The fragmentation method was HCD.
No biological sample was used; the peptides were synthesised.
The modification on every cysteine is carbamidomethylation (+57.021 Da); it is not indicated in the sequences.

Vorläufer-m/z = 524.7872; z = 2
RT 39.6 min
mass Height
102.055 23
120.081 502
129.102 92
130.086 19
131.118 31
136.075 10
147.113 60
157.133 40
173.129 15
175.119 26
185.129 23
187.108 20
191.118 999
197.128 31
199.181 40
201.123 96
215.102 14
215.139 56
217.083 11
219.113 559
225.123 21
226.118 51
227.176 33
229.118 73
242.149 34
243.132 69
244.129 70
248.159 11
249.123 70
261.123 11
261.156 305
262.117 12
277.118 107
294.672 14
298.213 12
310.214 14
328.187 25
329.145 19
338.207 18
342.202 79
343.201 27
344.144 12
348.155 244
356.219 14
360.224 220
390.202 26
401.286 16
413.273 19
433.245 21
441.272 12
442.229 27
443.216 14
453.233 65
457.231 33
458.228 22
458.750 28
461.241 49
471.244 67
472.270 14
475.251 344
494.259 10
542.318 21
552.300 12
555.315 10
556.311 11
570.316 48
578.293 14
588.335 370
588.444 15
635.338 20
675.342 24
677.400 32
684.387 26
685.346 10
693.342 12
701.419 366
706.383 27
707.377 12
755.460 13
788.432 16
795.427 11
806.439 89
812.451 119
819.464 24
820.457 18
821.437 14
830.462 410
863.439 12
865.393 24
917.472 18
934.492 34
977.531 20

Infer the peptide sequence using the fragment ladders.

The neutral mass calculated from the precursor m/z 524.7872 and charge 2+ is 1047.560 Da.

y ions in order from the C-terminus, measured from water plus a proton (19.018):
y1 147.113: +128.095 = K
y2 261.156: +114.043 = N
y3 360.224: +99.068 = V
y4 475.251: +115.027 = D
y5 588.335: +113.084 = L/I
y6 701.419: +113.084 = L/I
y7 830.462: +129.043 = E
y8 977.531: +147.069 = F
The whole peptide (MH+) lies 71.04 above the last y ion, matching A

Stepping through the b ions from the N-terminus, beginning from a proton (1.007):
b2 219.113: +218.106 = a mass that would fit A + F
b3 348.155: +129.042 = E
b4 461.241: +113.086 = L/I

Spectrum assigned to AFELIDVNK (calc. 1047.560 Da). These steps cannot tell L from I.

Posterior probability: 0.99
Peak labels: 147.113 y1 | 261.156 y2 | 360.224 y3 | 475.251 y4 | 588.335 y5 | 294.672 y5^2 | 701.419 y6 | 830.462 y7 | 977.531 y8 | 219.113 b2 | 348.155 b3 | 461.241 b4 | 129.102 y1-H2O | 130.086 y1-NH3 | 244.129 y2-NH3 | 343.201 y3-NH3 | 458.228 y4-NH3 | 684.387 y6-NH3 | 812.451 y7-H2O | 556.311 b5-H2O | 191.118 a2 | 433.245 a4 | 187.108 internal-DV-CO | 199.181 internal-LI-CO | 201.123 internal-ID-CO | 215.102 internal-DV | 215.139 internal-EL-CO | 225.123 internal-EL-H2O | 227.176 internal-LI | 229.118 internal-ID | 243.132 internal-EL | 249.123 internal-FE-CO | 277.118 internal-FE | 328.187 internal-IDV | 329.145 internal-DVN | 338.207 internal-ELI-H2O | 342.202 internal-LID | 356.219 internal-ELI | 390.202 internal-FEL | 441.272 internal-LIDV | 442.229 internal-IDVN | 471.244 internal-ELID | 102.055 Imm-E | 120.081 Imm-F